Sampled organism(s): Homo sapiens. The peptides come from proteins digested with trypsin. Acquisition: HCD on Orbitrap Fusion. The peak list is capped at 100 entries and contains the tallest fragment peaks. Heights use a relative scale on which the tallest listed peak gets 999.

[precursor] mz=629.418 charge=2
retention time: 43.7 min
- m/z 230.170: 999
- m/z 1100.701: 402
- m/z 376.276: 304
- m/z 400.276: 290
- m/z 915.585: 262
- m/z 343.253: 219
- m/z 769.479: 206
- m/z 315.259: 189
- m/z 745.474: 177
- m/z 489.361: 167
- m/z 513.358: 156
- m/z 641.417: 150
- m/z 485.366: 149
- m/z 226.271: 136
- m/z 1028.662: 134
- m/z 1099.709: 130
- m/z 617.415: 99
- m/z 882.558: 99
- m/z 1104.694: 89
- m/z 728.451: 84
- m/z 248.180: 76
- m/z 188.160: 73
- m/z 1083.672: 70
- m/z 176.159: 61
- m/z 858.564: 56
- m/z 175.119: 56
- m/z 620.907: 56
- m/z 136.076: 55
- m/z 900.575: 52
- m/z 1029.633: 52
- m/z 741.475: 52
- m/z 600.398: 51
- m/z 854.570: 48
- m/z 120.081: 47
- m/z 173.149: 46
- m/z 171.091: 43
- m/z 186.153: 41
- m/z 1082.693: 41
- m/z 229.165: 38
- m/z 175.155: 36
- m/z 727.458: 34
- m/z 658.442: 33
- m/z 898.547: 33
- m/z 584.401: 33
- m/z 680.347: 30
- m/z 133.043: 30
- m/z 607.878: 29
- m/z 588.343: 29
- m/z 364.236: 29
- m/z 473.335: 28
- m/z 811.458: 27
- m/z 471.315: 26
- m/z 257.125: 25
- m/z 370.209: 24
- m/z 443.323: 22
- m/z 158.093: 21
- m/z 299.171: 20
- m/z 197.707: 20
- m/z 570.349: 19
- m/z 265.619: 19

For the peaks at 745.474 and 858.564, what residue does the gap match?
Taking the difference yields 113.090, in agreement with leucine or isoleucine (L/I), residue mass 113.084.

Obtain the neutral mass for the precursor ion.
With 1.00728 as the proton mass, (m/z − 1.00728) × 2 = 1256.821 Da.

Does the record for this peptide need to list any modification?
Yes. Modification(s): a TMT 6/10/11-plex tag on the N-terminus and a TMT 6/10/11-plex tag on K7.

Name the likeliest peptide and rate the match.
[TMT6plex]-LGIQQLK[TMT6plex]
Confidence: 99%

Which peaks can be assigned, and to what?
230.170: cleaved tag
257.125: internal QQ
299.171: internal GIQ
315.259: a1
343.253: b1
370.209: internal IQQ
376.276: y1
400.276: b2
485.366: a3
489.361: y2
513.358: b3
600.398: y3-NH3
617.415: y3
620.907: parent-NH3++
641.417: b4
728.451: y4-NH3
745.474: y4
769.479: b5
854.570: a6
858.564: y5
882.558: b6
898.547: y6-NH3
915.585: y6

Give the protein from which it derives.
Kinetochore protein Nuf2 (NUF2, Q9BZD4), residues 403 to 409.